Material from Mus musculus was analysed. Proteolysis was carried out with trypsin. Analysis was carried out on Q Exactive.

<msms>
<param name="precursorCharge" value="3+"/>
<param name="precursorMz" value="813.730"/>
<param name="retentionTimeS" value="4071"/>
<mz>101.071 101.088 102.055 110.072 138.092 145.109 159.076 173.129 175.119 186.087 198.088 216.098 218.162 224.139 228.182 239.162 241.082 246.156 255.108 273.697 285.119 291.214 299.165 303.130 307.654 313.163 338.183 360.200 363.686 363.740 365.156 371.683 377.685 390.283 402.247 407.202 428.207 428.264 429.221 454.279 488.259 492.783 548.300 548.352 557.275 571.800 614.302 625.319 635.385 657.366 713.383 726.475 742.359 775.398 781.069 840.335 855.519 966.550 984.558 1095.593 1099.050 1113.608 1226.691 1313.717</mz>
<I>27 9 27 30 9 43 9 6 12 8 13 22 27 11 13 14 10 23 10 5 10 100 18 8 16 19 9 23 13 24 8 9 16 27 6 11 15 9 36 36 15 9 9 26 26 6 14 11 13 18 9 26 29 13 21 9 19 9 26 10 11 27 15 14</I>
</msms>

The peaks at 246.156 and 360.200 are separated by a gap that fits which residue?
With a residue mass of 114.043, asparagine (N) matches the gap of 114.044.

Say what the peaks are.
291.214 y1 +K(+144.10), 454.279 y2 +Y, 726.475 y3 +K(+144.10), 363.740 y3^2, 855.519 y4 +E, 428.264 y4^2, 984.558 y5 +E, 492.783 y5^2, 1113.608 y6 +E, 1226.691 y7 +L, 1313.717 y8 +S, 657.366 y8^2, 246.156 b1 +(+144.10)-T, 360.200 b2 +N, 840.335 b6, 966.550 y5-H2O, 1095.593 y6-H2O, 548.300 y6-H2O^2, 429.221 b3-H3PO4, 557.275 b4-H3PO4, 614.302 b5-H3PO4, 742.359 b6-H3PO4, 218.162 a1, 781.069 p-H3PO4^3, 159.076 int AS, 186.087 int QG, 198.088 int SQ-H2O, 216.098 int SQ, 285.119 int SQS-H2O, 303.130 int SQS, 402.247 int EK(+144.10), 101.071 imm Q, 102.055 imm E, 145.109 intact tag

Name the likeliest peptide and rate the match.
(+144.10)-TNS(+79.97)QGQASQSLEEEK(+144.10)YK(+144.10)
ID confidence: almost certain, 99%
Alternatives: none found

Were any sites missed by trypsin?
1 (after K15).

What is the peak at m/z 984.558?
m/z 984.558, ion y5, the last 5 residues (EEKYK), charge 1+.

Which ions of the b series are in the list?
b1, b2 and b6.

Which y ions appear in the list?
y1, y2, y3, y4, y5, y6, y7 and y8.